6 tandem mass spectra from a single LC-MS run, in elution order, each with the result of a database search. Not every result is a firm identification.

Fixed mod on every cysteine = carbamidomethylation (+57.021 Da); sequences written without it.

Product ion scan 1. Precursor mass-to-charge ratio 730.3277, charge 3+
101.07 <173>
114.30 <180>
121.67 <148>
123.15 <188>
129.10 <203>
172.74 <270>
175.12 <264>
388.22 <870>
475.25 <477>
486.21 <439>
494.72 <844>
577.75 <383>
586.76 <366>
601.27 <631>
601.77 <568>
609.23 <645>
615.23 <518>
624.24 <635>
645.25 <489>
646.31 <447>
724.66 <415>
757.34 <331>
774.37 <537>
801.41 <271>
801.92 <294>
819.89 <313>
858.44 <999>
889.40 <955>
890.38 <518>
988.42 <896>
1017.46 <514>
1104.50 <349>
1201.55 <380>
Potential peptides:
1. GGQAHHGTQNPSQDQGNSPSGK 90%
Calculated monoisotopic mass: 2187.9642 Da
Neutral mass: 2187.961 Da
Matched peaks: 101.07 imm(Q), 129.10 y1-H2O, 388.22 y4, 475.25 y5, 486.21 b10-NH3^2, 494.72 b10^2, 577.75 b12-H2O^2, 586.76 b12^2, 601.27 y12^2, 646.31 y7, 724.66 precursor-NH3^3, 757.34 y8-NH3, 774.37 y8, 889.40 y9, 988.42 b10, 1017.46 y10, 1104.50 y11, 1201.55 y12

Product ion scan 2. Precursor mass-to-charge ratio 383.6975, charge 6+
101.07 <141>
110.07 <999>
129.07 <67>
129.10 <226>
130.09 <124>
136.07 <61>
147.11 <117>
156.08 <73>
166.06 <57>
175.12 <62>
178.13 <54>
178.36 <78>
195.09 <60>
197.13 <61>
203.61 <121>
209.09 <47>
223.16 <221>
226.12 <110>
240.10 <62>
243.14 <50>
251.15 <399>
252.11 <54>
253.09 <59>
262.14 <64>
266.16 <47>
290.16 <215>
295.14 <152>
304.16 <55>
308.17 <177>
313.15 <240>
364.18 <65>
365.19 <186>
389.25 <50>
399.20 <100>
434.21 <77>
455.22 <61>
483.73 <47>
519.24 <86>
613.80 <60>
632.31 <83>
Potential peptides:
1. HLGGSQQLLHNKQEGRDHDK 90%
Calculated monoisotopic mass: 2296.1421 Da
Neutral mass: 2296.141 Da
Matched peaks: 101.07 imm(Q), 110.07 imm(H), 129.10 y1-H2O, 130.09 y1-NH3, 147.11 y1, 223.16 a2, 243.14 NK internal, 251.15 b2, 252.11 HN internal, 253.09 DH internal, 262.14 y2, 290.16 b3-H2O, 308.17 b3, 364.18 y6^2, 365.19 b4, 399.20 y3, 434.21 b5-H2O, 455.22 y11^3, 613.80 y10^2

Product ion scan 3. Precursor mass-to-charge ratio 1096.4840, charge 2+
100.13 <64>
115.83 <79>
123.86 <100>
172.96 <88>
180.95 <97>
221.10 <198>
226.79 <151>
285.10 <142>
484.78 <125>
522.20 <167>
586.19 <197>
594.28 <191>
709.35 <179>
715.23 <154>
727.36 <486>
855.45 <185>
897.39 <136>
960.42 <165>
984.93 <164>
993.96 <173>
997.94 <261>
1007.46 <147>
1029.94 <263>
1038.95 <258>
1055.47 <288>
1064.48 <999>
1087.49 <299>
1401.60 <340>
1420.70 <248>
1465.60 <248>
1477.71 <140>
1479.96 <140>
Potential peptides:
1. M[Oxidation]HEGDEGPGHHHKPGLGEGTP 90%
Calculated monoisotopic mass: 2190.9501 Da
Neutral mass: 2190.953 Da
Matched peaks: 221.10 b2-CH4SO, 285.10 b2, 586.19 b5, 709.35 y8-H2O, 715.23 b6, 727.36 y8, 855.45 y9, 1029.94 b20-H2O^2, 1038.95 b20^2, 1064.48 precursor-CH4SO^2, 1087.49 precursor-H2O^2, 1401.60 b13-CH4SO, 1420.70 y14, 1465.60 b13, 1477.71 y15

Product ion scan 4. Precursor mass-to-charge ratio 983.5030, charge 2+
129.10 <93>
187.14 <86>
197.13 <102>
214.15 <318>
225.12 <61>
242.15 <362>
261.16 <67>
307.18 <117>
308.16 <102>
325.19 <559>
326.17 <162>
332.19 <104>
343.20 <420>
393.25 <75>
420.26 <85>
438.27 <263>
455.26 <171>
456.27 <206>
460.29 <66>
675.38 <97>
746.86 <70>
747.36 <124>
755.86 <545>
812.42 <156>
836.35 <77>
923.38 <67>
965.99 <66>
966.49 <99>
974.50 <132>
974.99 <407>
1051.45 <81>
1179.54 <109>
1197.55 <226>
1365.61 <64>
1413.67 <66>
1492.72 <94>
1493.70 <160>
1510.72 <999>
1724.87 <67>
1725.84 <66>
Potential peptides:
1. QITIPSQEQEHSQKANK 99%
Calculated monoisotopic mass: 1964.9916 Da
Neutral mass: 1964.991 Da
Matched peaks: 129.10 y1-H2O, 214.15 a2, 225.12 b2-NH3, 242.15 b2, 261.16 y2, 325.19 b3-H2O, 326.17 b3-NH3, 332.19 y3, 343.20 b3, 438.27 b4-H2O, 460.29 y4, 675.38 y6, 746.86 y13-H2O^2, 747.36 y13-NH3^2, 755.86 y13^2, 974.50 precursor-H2O^2, 974.99 precursor-NH3^2, 1413.67 y12, 1492.72 y13-H2O, 1493.70 y13-NH3, 1510.72 y13

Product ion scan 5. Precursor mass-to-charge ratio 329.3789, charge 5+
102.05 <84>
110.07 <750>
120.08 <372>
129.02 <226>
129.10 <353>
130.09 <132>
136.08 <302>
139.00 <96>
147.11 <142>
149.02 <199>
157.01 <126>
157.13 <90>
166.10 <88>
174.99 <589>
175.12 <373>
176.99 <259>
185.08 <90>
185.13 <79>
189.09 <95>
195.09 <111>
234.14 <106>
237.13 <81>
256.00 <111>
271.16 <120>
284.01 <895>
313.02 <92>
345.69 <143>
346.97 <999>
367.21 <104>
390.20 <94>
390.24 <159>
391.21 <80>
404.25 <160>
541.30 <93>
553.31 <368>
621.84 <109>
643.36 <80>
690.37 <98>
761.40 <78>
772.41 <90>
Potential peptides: no confident match
Neutral mass: 1641.858 Da

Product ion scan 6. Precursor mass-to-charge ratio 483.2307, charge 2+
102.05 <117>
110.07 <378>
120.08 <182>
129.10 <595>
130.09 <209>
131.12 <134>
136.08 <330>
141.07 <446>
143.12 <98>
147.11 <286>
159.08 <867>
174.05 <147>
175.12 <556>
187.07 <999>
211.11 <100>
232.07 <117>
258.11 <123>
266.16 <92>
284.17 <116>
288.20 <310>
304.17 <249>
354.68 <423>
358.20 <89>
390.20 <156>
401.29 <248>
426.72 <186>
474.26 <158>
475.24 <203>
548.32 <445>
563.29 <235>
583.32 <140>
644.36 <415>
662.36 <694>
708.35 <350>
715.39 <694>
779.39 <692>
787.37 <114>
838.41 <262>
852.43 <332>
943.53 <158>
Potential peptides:
1. GEACM[Oxidation]LLR 99%
Calculated monoisotopic mass: 964.4470 Da
Neutral mass: 964.447 Da
Matched peaks: 102.05 imm(E), 159.08 a2, 175.12 y1, 187.07 b2, 232.07 AC internal, 258.11 b3, 288.20 y2, 354.68 y5^2, 358.20 y6-CH4SO^2, 390.20 y6^2, 401.29 y3, 548.32 y4, 644.36 y5-CH4SO, 708.35 y5, 715.39 y6-CH4SO, 779.39 y6

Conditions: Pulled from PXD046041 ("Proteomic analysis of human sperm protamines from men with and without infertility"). The material is from Homo sapiens. The study assesses protamine isoforms and post-translational modifications in human sperm to find how they differ in infertile men with reduced sperm motility or low sperm count. Sperm from fertile normozoospermic men, infertile asthenozoospermic men and infertile oligoasthenoteratozoospermic men were analysed by top-down and bottom-up LC-MS. These bottom-up runs digest gel-isolated protamine bands with trypsin, chymotrypsin or elastase. Hypotonic sperm lysis, reduction/alkylation, HCl acid extraction and TCA precipitation of protamines; SDS-PAGE protamine 1/2 bands digested with trypsin, chymotrypsin or elastase; nanoLC C18 30 min gradient, Orbitrap Fusion Lumos data-dependent MS/MS. Experimental condition: material: sperm; extract: acid-extracted protamines, gel bands of protamine 1 and 2. Proteins were proteolysed with trypsin. Note that the instrument was Orbitrap Fusion Lumos.